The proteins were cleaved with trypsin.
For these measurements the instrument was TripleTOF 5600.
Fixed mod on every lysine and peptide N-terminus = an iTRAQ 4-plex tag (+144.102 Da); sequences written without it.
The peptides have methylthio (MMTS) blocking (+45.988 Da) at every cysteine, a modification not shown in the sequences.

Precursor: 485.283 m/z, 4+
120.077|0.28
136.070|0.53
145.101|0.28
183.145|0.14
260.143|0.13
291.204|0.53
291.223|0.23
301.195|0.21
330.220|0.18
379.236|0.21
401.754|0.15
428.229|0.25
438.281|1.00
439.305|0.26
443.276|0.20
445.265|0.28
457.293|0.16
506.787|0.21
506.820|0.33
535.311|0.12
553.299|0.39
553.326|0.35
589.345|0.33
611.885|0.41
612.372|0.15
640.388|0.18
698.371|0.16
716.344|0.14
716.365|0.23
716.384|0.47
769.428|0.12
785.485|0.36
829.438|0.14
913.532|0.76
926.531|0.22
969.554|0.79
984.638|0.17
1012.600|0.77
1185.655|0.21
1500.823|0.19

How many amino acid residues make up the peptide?
Its length is 13 residues.

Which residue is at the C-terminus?
Lysine, i.e. K.

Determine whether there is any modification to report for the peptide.
Modifications to report: none.

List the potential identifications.
DGKPVQVPIYDFK [secure]

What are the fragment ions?
- y2, 438.281
- p++, 969.554
- b7, 1012.600
- b6, 913.532
- b9++, 611.885
- b5, 785.485
- b3, 589.345
- y4, 716.365
- b11, 1500.823
- y4-H2O, 698.371

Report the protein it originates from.
Inorganic pyrophosphatase TTM1 (TTM1, Q9C9B9), residues 131 to 143 (shared; other genes: 1).

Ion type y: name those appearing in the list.
y2 and y4.

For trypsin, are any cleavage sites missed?
No site was missed.